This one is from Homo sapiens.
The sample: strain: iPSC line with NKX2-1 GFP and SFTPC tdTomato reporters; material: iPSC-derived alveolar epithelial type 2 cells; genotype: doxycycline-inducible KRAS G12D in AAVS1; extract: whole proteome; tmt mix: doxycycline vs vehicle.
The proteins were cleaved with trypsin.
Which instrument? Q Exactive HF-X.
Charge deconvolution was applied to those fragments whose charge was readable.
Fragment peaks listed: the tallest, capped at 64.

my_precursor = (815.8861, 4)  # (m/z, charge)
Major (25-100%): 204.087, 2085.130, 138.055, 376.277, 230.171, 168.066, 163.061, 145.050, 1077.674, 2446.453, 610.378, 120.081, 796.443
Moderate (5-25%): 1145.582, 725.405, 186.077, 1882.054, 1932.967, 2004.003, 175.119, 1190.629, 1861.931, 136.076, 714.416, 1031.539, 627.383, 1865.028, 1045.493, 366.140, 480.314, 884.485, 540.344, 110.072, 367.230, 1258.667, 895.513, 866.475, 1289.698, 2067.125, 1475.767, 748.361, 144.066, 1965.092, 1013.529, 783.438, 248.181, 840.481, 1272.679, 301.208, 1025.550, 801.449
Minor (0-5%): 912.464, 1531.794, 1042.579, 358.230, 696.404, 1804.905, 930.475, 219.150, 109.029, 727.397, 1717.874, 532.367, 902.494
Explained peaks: y1 +K(tmt) (376.277); y3 +AY (610.378); y4 +D (725.405); y5 +A (796.443); y6 +V (895.513); y7 +F (1042.579); b1 +(tmt)-A (301.208); b2 +G (358.230); b6 (727.397); b7 +L (840.481); b11 (1272.679); y7-NH3 (1025.550); ox HexNAc fragment (138.055); ox HexNAc fragment (144.066); ox HexNAc-2H2O (168.066); ox HexNAc-H2O (186.077); ox HexNAc (204.087); ox HexHexNAc (366.140); Y0 (1882.054); Y1 (2085.130); F immonium (120.081); Y immonium (136.076); intact tag (230.171)
Suggested sequence: (tmt)-AGPN(HexNAc2Hex6)GTLFVADAYK(tmt)
Confidence in the match: fairly confident
PTMs: a TMT 6/10/11-plex tag on the N-terminus, an N-glycan of composition HexNAc2Hex6 on N4 and a TMT 6/10/11-plex tag on K14
Formula: C133[13C]8H224N20[15N]2O64
Precursor mass error: -0.2 ppm
Share of listed intensity explained: 56%
Bonds covered: 9 of 13
From protein: Adipocyte plasma membrane-associated protein (APMAP, Q9HDC9)
Location: 157-170
Species: Homo sapiens
Observed mass: 3259.515 Da